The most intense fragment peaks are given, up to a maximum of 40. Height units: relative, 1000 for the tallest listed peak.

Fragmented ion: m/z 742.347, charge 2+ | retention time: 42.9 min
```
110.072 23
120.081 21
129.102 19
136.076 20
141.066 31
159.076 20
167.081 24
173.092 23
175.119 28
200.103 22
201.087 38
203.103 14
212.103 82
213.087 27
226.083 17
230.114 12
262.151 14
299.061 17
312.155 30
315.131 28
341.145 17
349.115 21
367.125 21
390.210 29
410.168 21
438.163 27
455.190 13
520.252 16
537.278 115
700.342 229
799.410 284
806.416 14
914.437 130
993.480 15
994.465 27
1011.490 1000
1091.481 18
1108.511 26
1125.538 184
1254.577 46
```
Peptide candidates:
#1 GTAQ[Deamidated]NPDVYFQSR (confident, 98%)
Bonds covered: 11 of 12
Observed mass: 1482.679 Da
Order taken from the database: G1-T2
What each peak is: 120.081 Imm-F | 136.076 Imm-Y | 141.066 b_2-H2O | 159.076 b_2 | 173.092 int TA | 175.119 y_1 | 201.087 int AQ[Deamidated] | 212.103 b_3-H2O | 213.087 int PD | 230.114 b_3 | 262.151 y_2 | 312.155 int PDV | 315.131 int AQ[Deamidated]N | 341.145 b_4-H2O | 390.210 y_3 | 455.190 b_5-H2O | 520.252 y_4-NH3 | 537.278 y_4 | 700.342 y_5 | 799.410 y_6 | 914.437 y_7 | 993.480 y_8-H2O | 994.465 y_8-NH3 | 1011.490 y_8 | 1108.511 y_9-NH3 | 1125.538 y_9 | 1254.577 y_10

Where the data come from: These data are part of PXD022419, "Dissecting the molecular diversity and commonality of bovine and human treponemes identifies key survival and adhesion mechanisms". Sample details: organism: Treponema phagedenis; material: cell pellet. Enzyme: trypsin. Which instrument? Q Exactive.